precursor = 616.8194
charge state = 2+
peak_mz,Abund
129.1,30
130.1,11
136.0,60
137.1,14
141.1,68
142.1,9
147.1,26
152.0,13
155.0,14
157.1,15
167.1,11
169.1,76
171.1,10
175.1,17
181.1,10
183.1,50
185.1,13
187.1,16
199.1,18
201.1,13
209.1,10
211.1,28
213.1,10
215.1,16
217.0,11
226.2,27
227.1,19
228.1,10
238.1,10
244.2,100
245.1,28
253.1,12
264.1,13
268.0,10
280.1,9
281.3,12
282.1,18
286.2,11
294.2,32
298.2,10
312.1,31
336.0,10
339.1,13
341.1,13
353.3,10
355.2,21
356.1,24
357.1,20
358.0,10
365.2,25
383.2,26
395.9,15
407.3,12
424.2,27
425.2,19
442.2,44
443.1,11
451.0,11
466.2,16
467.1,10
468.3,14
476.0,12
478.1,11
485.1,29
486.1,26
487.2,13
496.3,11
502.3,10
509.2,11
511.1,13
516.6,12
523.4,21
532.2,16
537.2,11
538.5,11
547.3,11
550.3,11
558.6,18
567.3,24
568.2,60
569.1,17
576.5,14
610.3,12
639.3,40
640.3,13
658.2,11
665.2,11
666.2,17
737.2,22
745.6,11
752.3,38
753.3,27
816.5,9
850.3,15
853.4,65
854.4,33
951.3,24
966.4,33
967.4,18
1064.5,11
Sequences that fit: {"APLTLAGS[Phospho]PTPK": "90%", "APLTLAGSPT[Phospho]PK": "10%"}
Same sequence; the site is what is uncertain.
Modifications: phosphorylation on S8 | Formula: C52H90N13O19P | Calculated mass: 1231.6214 Da | Precursor error: +2.3 ppm | Intensity explained: 44% | Bond coverage: 8 of 11 | Organism: Mus musculus | Precursor neutral mass: 1231.624 Da
Fragment annotation under the best match: 129.1 [y1-H2O]; 141.1 [a2]; 147.1 [y1]; 169.1 [b2]; 226.2 [y2-H2O]; 244.2 [y2]; 264.1 [b3-H2O]; 282.1 [b3]; 355.2 [a4]; 365.2 [b4-H2O]; 383.2 [b4]; 442.2 [y4]; 443.1 [y4 isotope]; 468.3 [a5]; 496.3 [b5]; 567.3 [b6]; 568.2 [precursor-H3PO4++]; 639.3 [y7-H3PO4]; 640.3 [y7-H3PO4 isotope]; 666.2 [y6]; 737.2 [y7]; 752.3 [y8-H3PO4]; 850.3 [y8]; 853.4 [y9-H3PO4]; 854.4 [y9-H3PO4 isotope]; 966.4 [y10-H3PO4]; 967.4 [y10-H3PO4 isotope]; 1064.5 [y10]

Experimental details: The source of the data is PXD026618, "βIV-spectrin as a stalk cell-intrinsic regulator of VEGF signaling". The biological source of the sample is Mus musculus. The sample: material: endothelial cells; extract: phosphopeptide enrichment, TiO2. The peptides were measured on Orbitrap Fusion Lumos. Fragment tolerance: 0.5 m/z.